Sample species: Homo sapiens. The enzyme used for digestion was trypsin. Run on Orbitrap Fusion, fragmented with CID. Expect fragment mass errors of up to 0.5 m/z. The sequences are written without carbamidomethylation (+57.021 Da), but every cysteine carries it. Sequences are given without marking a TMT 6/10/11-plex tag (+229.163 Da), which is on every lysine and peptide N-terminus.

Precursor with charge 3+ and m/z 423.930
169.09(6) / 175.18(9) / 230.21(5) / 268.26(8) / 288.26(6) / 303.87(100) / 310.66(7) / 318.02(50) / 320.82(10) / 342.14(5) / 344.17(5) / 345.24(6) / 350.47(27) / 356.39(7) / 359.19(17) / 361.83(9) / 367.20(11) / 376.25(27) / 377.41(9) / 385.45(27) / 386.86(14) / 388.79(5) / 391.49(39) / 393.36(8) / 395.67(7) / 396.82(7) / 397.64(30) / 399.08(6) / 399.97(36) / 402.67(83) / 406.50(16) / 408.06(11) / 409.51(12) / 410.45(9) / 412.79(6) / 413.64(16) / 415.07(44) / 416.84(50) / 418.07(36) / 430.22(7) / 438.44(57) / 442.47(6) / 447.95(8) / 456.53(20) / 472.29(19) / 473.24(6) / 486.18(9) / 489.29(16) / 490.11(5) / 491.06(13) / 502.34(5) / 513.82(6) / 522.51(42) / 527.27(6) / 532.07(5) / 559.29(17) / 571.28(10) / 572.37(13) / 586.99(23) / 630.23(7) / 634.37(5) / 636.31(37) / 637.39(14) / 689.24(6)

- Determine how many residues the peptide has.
  Residue count: 7.

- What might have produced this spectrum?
  1. AHPVM[Oxidation]LK (0.90)

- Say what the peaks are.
  y5++	416.84
b4++	318.02
b5++	391.49
y3	636.31
y1	376.25
y2-NH3	472.29
y2	489.29
y3 13C	637.39
y1 13C	377.41
b6++	447.95
b3++	268.26
y2-NH3 13C	473.24
y2 13C	490.11
b4	634.37

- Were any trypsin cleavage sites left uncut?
  No site was missed.